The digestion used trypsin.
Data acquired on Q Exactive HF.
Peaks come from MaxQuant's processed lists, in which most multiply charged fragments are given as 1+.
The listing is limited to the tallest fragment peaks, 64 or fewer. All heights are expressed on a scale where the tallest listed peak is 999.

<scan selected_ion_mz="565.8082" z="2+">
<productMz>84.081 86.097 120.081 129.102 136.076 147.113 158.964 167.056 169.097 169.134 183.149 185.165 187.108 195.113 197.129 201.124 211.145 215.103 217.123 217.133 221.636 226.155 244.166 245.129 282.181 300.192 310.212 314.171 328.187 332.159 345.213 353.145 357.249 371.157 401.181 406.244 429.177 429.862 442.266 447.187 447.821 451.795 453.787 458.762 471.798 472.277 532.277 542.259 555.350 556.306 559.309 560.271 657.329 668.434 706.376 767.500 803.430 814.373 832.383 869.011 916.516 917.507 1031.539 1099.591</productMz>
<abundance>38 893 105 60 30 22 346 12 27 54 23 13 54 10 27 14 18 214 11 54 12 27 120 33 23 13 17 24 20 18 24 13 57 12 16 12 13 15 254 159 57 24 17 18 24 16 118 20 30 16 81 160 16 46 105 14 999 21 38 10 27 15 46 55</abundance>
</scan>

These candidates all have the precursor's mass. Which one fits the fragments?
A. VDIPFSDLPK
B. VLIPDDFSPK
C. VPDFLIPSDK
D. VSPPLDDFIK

Answer: A
Matches (b and y ions) = 12 for A, 3 for B, 4 for C and 3 for D.

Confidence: confident, 99%
Fragment ions: 803.430 is y7 | 86.097 is L/I immonium | 215.103 is b2 | 560.271 is int(PFSDL) | 447.187 is int(PFSD) | 244.166 is y2 | 120.081 is F immonium | 706.376 is y6 | 559.309 is y5 | 129.102 is y1-H2O | 357.249 is y3 | 187.108 is a2 | 217.133 is int(PF-CO) | 1031.539 is y9 | 84.081 is K-NH3 immonium | 245.129 is int(PF) | 916.516 is y8 | 226.155 is y2-H2O | 183.149 is int(IP-CO) | 147.113 is y1 | 328.187 is b3 | 211.145 is int(IP) | 458.762 is y8²⁺ | 332.159 is int(PFS) | 657.329 is int(PFSDLP) | 472.277 is y4 | 300.192 is a3